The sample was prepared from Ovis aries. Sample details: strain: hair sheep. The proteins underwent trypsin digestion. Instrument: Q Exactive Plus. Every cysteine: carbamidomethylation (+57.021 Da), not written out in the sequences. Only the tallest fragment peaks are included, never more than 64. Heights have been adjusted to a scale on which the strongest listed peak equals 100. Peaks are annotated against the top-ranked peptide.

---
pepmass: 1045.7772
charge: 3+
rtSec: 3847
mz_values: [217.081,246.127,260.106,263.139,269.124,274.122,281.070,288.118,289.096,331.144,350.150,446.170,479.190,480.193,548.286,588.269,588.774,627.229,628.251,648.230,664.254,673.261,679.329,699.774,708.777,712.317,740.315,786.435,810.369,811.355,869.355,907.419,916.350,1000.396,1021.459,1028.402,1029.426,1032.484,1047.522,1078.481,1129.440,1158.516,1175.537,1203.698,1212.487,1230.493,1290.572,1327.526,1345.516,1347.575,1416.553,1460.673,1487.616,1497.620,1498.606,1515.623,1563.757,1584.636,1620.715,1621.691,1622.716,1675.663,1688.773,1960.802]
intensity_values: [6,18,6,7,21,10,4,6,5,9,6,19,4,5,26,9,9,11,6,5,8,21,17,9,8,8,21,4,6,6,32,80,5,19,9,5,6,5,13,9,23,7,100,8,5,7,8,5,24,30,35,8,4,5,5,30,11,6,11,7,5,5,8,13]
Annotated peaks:
mz,ion
548.286,y4
679.329,y5 +M
810.369,y6 +M
907.419,y7 +P
1021.459,y8 +N
1078.481,y9 +G
1175.537,y10 +P
588.269,y10^2+
1290.572,y11 +D
1347.575,y12 +G
1460.673,y13 +L
1620.715,y14 +C
627.229,b6
740.315,b7 +L
869.355,b8 +E
1000.396,b9 +M
1129.440,b10 +E
1230.493,b11 +T
1345.516,b12 +D
673.261,b12^2+
1416.553,b13 +A
708.777,b13^2+
1515.623,b14 +V
1675.663,b15 +C
1960.802,b18 +LGD
1029.426,b19^2+ +P
1158.516,y10-NH3
1212.487,b11-H2O
1327.526,b12-H2O
664.254,b12-H2O^2+
699.774,b13-H2O^2+
1497.620,b14-H2O
1498.606,b14-NH3
712.317,a7
217.081,int(TD)
246.127,int(CL-CO)
260.106,int(VC)
269.124,int(PGN)
274.122,int(CL)
288.118,int(TDA)
289.096,int(CQ)
331.144,int(AVC)
446.170,int(DAVC)
648.230,int(PMMCQ)
588.774,y10^2+ M+1
Best hit: TGCGNHLEMETDAVCLGDPGNPMMCQLK
Reliability: 99%
Modified residues: only the fixed ones; Calculated mass: 3134.3058 Da; Mass error: +1.3 ppm; Intensity explained: 86%; Backbone bonds with an ion: 19 of 27; Precursor neutral mass: 3134.310 Da; Order taken from the database: T1-H6, C25-K28